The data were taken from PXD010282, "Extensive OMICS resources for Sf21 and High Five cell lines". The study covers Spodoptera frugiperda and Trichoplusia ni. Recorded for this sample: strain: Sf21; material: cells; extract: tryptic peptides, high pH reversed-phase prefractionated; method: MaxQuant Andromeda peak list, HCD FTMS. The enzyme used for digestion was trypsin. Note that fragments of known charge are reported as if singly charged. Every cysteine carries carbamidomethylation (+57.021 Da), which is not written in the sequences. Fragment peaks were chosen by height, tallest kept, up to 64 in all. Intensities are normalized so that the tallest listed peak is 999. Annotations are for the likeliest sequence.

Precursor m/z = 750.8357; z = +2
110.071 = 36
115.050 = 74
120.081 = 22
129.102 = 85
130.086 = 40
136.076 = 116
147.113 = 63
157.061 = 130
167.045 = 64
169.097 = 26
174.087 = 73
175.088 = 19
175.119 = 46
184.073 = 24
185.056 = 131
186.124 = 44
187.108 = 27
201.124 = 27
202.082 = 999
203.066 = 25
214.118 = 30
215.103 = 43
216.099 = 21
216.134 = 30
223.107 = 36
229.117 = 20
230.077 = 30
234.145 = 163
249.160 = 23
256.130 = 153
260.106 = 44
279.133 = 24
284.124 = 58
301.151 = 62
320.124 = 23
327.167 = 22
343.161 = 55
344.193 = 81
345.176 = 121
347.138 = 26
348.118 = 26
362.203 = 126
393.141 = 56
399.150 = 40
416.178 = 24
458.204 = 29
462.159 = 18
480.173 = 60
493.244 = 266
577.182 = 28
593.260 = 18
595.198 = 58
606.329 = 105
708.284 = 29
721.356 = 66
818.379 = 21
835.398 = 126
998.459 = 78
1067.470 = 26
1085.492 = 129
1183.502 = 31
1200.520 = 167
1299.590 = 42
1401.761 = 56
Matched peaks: 129.102 y_1-H2O, 130.086 y_1-NH3, 136.076 immonium Y, 147.113 y_1, 174.087 a_2, 184.073 b_2-H2O, 185.056 b_2-NH3, 186.124 internal-NV-CO, 187.108 internal-VD-CO, 201.124 internal-DI-CO, 202.082 b_2, 203.066 internal-DS, 214.118 internal-NV, 215.103 internal-VD, 216.099 internal-QS, 216.134 y_2-H2O, 229.117 internal-DI, 230.077 internal-ND, 234.145 y_2, 260.106 internal-MQ, 284.124 b_3-NH3, 301.151 b_3, 343.161 internal-NDI, 344.193 y_3-H2O, 345.176 y_3-NH3, 347.138 internal-MQS, 362.203 y_3, 393.141 internal-YND, 399.150 b_4-NH3, 416.178 b_4, 480.173 internal-DSYN, 493.244 y_4, 606.329 y_5, 721.356 y_6, 818.379 y_7-NH3, 835.398 y_7, 998.459 y_8, 1085.492 y_9, 1183.502 y_10-NH3, 1200.520 y_10, 1299.590 y_11
Proposed peptide: SNVDSYNDIMQSK [confident]
Mods: none | Elemental formula: C61H97N17O25S | Precursor mass error: +0.4 ppm | Observed mass: 1499.657 Da